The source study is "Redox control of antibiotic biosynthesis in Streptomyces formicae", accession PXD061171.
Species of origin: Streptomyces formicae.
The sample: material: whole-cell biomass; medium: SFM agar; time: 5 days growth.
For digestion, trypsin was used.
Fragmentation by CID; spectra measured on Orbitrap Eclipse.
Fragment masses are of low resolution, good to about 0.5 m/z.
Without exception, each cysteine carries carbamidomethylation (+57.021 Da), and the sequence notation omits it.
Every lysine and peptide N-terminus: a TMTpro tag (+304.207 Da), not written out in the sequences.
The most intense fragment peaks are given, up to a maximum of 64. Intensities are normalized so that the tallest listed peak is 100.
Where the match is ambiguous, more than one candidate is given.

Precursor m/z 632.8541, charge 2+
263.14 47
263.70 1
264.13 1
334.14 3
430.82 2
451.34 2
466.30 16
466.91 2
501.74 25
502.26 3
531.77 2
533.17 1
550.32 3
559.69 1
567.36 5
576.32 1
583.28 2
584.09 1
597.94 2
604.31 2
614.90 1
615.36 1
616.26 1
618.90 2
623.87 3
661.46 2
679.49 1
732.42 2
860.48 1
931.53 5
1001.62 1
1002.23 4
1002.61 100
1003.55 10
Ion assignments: 263.14: y2; 334.14: y3; 623.87: precursor-H2O²⁺; 661.46: b3; 732.42: b4; 860.48: b5; 931.53: b6; 1002.61: b7; 1003.55: b7 isotope
Peptide matches:
  WAVAQAAPF | 99%
Precursor error: -0.0 ppm | Bond coverage: 5 of 8 | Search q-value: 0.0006 | Protein match: Putative secreted protein (KY5_0172, A0A291Q0G6) | Species: Streptomyces formicae | Specificity: one end was not made by the enzyme | Order not fixed by the main ion series: W1-V3, P8-F9